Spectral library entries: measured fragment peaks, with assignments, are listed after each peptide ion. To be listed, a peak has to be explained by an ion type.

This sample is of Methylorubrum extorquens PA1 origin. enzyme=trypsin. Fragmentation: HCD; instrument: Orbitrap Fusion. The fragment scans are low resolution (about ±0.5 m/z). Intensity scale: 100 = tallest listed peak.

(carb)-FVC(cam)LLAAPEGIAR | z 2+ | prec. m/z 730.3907
120.2; 10 = F immonium
175.0; 10 = y1
191.2; 19 = b1
246.0; 23 = y2
272.3; 10 = b2-H2O
290.1; 23 = b2
359.1; 49 = y3
416.3; 18 = y4
450.2; 51 = b3
563.3; 33 = b4
642.5; 91 = y6
643.3; 12 = y6 isotope
676.4; 28 = b5
677.6; 14 = b5 isotope
713.5; 100 = y7
714.4; 10 = y7 isotope
784.6; 82 = y8
785.6; 30 = y8 isotope
897.7; 72 = y9
1010.8; 12 = y10
How sure: 90%

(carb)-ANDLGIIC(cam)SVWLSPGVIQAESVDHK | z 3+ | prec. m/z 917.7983
115.1; 14 = b1
229.1; 15 = b2
284.1; 23 = y2
344.1; 100 = b3
399.3; 8 = y3
457.2; 43 = b4
514.3; 70 = b5
515.1; 27 = b5 isotope
585.3; 9 = y5
627.5; 19 = b6
628.5; 9 = b6 isotope
640.3; 28 = y12++
697.3; 11 = y6-NH3
714.5; 12 = y6
740.6; 15 = y14++ or b7
896.4; 9 = y8-NH3
1006.9; 9 = y18++
1279.9; 14 = y12
How sure: 90%